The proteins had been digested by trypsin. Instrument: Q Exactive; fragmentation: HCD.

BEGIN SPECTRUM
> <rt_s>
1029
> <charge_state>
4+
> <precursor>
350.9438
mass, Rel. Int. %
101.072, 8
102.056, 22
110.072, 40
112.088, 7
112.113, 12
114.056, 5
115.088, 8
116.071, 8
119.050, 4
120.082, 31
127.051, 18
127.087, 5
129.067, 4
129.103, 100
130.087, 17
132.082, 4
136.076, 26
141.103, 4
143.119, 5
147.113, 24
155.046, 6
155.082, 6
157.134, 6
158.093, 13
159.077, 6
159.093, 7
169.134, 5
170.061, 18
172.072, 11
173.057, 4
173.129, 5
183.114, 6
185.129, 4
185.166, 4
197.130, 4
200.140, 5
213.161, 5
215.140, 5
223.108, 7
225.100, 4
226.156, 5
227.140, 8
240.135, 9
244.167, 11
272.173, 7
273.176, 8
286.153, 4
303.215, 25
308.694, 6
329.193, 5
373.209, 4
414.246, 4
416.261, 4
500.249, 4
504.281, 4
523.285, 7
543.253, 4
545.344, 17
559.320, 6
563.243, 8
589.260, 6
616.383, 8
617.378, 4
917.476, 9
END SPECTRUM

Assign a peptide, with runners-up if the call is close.
- AKEQQAEAELRK	0.99

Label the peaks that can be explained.
ion	m/z
y1-H2O	129.103
y2	303.215
y1	147.113
imm E	102.056
y1-NH3	130.087
y4	545.344
imm Q	101.072
y5	616.383
y4++	273.176
imm R-NH3	112.088
b2-NH3	183.114
y5++	308.694
b2	200.140

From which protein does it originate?
Coiled-coil domain-containing protein 63 (CCDC63, Q8NA47), residues 22 to 33.

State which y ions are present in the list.
y1, y2, y4 and y5.